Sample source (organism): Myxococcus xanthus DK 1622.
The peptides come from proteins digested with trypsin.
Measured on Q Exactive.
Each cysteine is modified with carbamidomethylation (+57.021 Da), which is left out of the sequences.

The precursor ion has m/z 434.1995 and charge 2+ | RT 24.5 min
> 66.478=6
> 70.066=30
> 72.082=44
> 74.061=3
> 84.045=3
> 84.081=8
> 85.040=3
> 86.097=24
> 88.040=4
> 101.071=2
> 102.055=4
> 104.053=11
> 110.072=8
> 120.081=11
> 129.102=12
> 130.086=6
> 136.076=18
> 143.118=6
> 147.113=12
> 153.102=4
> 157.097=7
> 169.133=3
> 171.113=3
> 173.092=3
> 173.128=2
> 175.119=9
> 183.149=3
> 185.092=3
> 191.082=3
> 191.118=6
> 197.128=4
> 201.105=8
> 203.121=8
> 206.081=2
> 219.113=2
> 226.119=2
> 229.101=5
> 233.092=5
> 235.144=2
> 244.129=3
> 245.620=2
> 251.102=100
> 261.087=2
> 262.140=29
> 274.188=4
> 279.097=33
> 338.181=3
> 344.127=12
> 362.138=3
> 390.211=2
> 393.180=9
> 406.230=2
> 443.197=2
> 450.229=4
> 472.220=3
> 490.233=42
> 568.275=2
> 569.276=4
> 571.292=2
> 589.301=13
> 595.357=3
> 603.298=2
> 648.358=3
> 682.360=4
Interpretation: DYVPMDK
Conf.: 99%
Could also be: none in contention
Formula: C38H58N8O13S | Calculated monoisotopic mass: 866.3844 Da | Precursor mass error: +0.0 ppm | Explained intensity: 71% | Bonds covered: 5 of 6 | Source protein: Citrate synthase (gltA, Q1D6L0) | Position in protein: 423-429 | Species: Myxococcus xanthus | Neutral mass: 866.384 Da | Order not fixed by the main ion series: D1-Y2
Identified fragments: 70.066 [immonium P], 72.082 [immonium V], 84.081 [immonium K-NH3], 88.040 [a1], 104.053 [immonium M], 129.102 [y1-H2O], 130.086 [y1-NH3], 136.076 [immonium Y], 147.113 [y1], 169.133 [int(VP-CO)], 197.128 [int(VP)], 201.105 [int(PM-CO)], 229.101 [int(PM)], 244.129 [y2-H2O], 245.620 [y4 2+], 251.102 [a2], 261.087 [b2-H2O], 262.140 [y2], 279.097 [b2], 344.127 [int(PMD)], 393.180 [y3], 443.197 [int(VPMD)], 472.220 [y4-H2O], 490.233 [y4], 571.292 [y5-H2O], 589.301 [y5]